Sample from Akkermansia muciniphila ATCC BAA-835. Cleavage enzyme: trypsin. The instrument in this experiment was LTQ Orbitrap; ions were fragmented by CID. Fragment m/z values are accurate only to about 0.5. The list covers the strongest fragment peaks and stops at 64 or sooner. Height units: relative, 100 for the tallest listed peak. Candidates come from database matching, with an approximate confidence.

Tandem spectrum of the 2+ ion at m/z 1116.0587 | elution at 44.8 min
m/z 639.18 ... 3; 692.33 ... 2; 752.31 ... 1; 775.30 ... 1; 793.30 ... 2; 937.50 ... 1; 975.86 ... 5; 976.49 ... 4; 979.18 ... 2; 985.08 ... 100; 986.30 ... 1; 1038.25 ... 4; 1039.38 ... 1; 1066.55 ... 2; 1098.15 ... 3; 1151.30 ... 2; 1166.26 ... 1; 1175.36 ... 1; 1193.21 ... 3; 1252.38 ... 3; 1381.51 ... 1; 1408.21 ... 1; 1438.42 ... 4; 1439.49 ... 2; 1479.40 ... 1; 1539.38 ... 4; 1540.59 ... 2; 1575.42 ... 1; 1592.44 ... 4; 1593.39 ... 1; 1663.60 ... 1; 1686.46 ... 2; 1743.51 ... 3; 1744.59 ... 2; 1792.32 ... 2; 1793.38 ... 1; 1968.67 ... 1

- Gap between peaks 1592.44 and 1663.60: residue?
  Here the gap is 71.16, a match for alanine (A) with its residue mass of 71.04.

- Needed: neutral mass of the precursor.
  2230.103 Da, from (m/z − 1.00728) × 2.

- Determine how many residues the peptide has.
  20 residues.

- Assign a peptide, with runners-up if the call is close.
  VYPQGFTGETITNAIAEYEK (high, 90%)

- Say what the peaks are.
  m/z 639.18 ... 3 y5; 692.33 ... 2 ?; 752.31 ... 1 ?; 775.30 ... 1 ?; 793.30 ... 2 ?; 937.50 ... 1 ?; 975.86 ... 5 y18-H2O^2; 976.49 ... 4 ?; 979.18 ... 2 ?; 985.08 ... 100 y18^2; 986.30 ... 1 ?; 1038.25 ... 4 y9; 1039.38 ... 1 y9 M+1; 1066.55 ... 2 y19^2; 1098.15 ... 3 ?; 1151.30 ... 2 ?; 1166.26 ... 1 ?; 1175.36 ... 1 ?; 1193.21 ... 3 b11; 1252.38 ... 3 y11; 1381.51 ... 1 ?; 1408.21 ... 1 ?; 1438.42 ... 4 y13; 1439.49 ... 2 y13 M+1; 1479.40 ... 1 b14; 1539.38 ... 4 y14; 1540.59 ... 2 ?; 1575.42 ... 1 ?; 1592.44 ... 4 b15; 1593.39 ... 1 b15 M+1; 1663.60 ... 1 b16; 1686.46 ... 2 ?; 1743.51 ... 3 y16; 1744.59 ... 2 y16 M+1; 1792.32 ... 2 ?; 1793.38 ... 1 ?; 1968.67 ... 1 ?

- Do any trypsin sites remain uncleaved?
  None were missed.

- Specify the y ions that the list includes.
  y5, y9, y11, y13, y14, y16, y18 and y19.

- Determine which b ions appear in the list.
  b11, b14, b15 and b16.

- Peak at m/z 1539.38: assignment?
  The signal at m/z 1539.38 corresponds to y14, namely the last 14 residues (TGETITNAIAEYEK), charge 1+.